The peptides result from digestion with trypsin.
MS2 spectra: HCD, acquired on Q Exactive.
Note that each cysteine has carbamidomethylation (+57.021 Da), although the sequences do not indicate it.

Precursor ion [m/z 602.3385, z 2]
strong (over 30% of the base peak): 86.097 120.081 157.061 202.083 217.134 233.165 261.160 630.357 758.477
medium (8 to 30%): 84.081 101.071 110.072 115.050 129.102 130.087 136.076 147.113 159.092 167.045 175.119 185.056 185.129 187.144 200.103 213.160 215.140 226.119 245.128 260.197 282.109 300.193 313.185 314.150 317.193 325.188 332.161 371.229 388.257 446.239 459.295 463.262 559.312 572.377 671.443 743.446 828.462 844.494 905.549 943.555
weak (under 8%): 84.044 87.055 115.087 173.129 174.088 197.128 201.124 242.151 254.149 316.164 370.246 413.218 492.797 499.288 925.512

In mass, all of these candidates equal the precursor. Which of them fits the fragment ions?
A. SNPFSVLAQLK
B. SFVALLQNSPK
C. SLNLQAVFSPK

The peptide is SNPFSVLAQLK (A).

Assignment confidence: 99%
Ion assignments: {"84.044": "immonium Q-NH3", "84.081": "immonium K-NH3", "86.097": "immonium L/I", "87.055": "immonium N", "101.071": "immonium Q", "120.081": "immonium F", "129.102": "y1-H2O", "130.087": "y1-NH3", "147.113": "y1", "174.088": "a2", "185.056": "b2-NH3", "202.083": "b2", "260.197": "y2", "282.109": "b3-NH3", "300.193": "SVL internal", "313.185": "LAQ internal", "314.150": "PFS-H2O internal", "332.161": "PFS internal", "370.246": "y3-H2O", "371.229": "y3-NH3", "388.257": "y3", "459.295": "y4", "492.797": "y9-H2O²⁺", "572.377": "y5", "671.443": "y6", "758.477": "y7", "905.549": "y8"}